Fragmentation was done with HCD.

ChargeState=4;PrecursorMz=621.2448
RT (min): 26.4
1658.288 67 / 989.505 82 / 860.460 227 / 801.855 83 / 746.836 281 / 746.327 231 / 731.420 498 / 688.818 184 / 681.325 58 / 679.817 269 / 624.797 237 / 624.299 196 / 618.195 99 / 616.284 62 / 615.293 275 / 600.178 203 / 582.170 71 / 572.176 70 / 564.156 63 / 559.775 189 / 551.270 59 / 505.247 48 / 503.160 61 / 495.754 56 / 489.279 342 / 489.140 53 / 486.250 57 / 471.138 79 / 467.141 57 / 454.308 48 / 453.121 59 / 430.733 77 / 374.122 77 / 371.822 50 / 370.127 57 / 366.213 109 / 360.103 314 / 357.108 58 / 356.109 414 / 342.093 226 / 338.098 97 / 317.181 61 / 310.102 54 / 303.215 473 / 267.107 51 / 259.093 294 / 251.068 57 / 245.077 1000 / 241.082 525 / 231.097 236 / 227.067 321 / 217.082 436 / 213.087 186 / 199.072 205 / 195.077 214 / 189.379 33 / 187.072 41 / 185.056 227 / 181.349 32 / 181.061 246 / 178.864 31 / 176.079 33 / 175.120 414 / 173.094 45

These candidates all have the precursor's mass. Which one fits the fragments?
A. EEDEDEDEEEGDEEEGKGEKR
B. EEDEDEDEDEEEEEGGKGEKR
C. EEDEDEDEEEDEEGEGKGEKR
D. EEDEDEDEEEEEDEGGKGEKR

EEDEDEDEDEEEEEGGKGEKR, labeled B.

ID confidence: very strong
What each peak is: y1 175.120, internal EG 187.072, internal ED-CO 217.082, internal ED-H2O 227.067, a2 231.097, b2-H2O 241.082, internal ED 245.077, b2 259.093, y2 303.215, internal DED-H2O 342.093, b3-H2O 356.109, internal DED 360.103, y7(2+) 366.213, b3 374.122, y8(2+) 430.733, y9-H2O(2+) 486.250, y4 489.279, b4 503.160, y10-NH3(2+) 551.270, y10(2+) 559.775, b5-H2O 600.178, y11-H2O(2+) 615.293, b5 618.195, y11(2+) 624.299, y11(2+) isotope 624.797, y12-H2O(2+) 679.817, y12(2+) 688.818, y7 731.420, y13(2+) 746.327, y14-H2O(2+) 801.855, y8 860.460, y9 989.505